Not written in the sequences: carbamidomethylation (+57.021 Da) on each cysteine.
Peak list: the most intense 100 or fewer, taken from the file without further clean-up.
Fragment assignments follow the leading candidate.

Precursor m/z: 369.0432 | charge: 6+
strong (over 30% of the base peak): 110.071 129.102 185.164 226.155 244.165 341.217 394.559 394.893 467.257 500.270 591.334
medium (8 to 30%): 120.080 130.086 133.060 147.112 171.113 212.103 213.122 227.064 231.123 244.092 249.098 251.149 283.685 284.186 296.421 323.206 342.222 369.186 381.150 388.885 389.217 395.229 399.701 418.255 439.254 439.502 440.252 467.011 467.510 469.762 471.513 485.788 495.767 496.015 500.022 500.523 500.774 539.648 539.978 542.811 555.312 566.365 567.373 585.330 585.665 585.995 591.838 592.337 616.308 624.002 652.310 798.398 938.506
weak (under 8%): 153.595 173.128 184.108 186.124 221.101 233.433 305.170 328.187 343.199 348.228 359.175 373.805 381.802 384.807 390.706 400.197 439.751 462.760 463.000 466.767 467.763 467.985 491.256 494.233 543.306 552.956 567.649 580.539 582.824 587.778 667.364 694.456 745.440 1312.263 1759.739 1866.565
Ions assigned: 129.10 = y1-H2O; 341.22 = y3; 110.07 = imm. H; 185.16 = a2; 394.56 = y10+++; 591.33 = y10++; 394.89 = y10+++ iso1; 244.17 = y2; 226.16 = y2-H2O; 381.15 = int. DQH; 591.84 = y10++ iso1; 566.37 = y5; 585.33 = y15+++; 147.11 = y1; 342.22 = y3 iso1; 395.23 = y10+++ iso2; 542.81 = y9++; 592.34 = y10++ iso2; 585.67 = y15+++ iso1; 440.25 = y11+++; 130.09 = y1-NH3; 323.21 = y3-H2O; 539.65 = y14+++; 120.08 = imm. F; 485.79 = y8++; 586.00 = y15+++ iso2; 539.98 = y14+++ iso1; 616.31 = int. PNFEK; 171.11 = y3++; 283.69 = y5++; 567.37 = y5 iso1; 328.19 = b3; 694.46 = y6; 582.82 = y10-NH3++; 494.23 = int. DQHL
Putative IDs: {"LVDQHLGKHPNFEKPKPPK": "99%"}
Molecular formula: C102H161N29O26 | Mass error: -0.5 ppm | Precursor neutral mass: 2208.216 Da

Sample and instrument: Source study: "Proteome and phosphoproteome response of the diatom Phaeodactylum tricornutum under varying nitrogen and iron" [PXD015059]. Sample conditions: organism: Phaeodactylum tricornutum; material: cells. Enzymatic digestion was performed using trypsin. Acquired on LTQ Orbitrap Velos.